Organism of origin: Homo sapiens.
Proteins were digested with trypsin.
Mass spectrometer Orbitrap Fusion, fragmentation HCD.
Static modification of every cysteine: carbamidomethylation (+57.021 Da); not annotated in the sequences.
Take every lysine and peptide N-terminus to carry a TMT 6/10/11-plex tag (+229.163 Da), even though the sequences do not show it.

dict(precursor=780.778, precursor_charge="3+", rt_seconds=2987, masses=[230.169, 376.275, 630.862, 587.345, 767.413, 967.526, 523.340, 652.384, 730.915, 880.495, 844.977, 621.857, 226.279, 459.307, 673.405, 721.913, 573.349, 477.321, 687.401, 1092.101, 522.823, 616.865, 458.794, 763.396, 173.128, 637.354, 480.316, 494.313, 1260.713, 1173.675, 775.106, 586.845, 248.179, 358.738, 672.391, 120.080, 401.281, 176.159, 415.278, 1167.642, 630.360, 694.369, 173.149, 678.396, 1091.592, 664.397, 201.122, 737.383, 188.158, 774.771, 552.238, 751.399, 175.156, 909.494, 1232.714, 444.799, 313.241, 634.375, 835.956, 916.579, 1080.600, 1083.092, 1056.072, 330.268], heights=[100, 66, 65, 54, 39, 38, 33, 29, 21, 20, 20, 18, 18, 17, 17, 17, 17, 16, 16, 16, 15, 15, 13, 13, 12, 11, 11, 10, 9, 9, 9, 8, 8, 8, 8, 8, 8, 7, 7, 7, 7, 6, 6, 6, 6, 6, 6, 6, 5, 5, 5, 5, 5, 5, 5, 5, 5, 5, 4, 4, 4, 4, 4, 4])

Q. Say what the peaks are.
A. y1 (376.275), y2 (523.340), y3 (652.384), y4 (767.413), y5 (880.495), y6 (967.526), y7 (1080.600), y8 (1167.642), b2 2+ (358.738), b3 2+ (415.278), b4 (916.579), b4 2+ (458.794), b5 2+ (494.313), b6 2+ (522.823), b7 (1173.675), b7 2+ (587.345), b8 (1260.713), b8 2+ (630.862), b9 2+ (687.401), b10 2+ (730.915), b12 2+ (844.977), b13 2+ (909.494), y3-H2O (634.375), b8-H2O 2+ (621.857), b9-H2O 2+ (678.396), b10-H2O 2+ (721.913), b12-H2O 2+ (835.956), a8 (1232.714), prec-H2O 3+ (774.771), prec-NH3 3+ (775.106), int(LS-CO) (173.128), int(LS) (201.122), immonium F (120.080), tag ion (230.169)

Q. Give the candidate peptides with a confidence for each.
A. EKLSAGESISLDEFK
Assignment confidence: 98%

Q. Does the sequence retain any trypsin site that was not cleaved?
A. No cut occurred after K2, so the count is 1.

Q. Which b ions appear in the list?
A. b2, b3, b4, b5, b6, b7, b8, b9, b10, b12 and b13.

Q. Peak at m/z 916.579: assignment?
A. It is b4 at m/z 916.579: the first 4 residues (EKLS), charge 1+.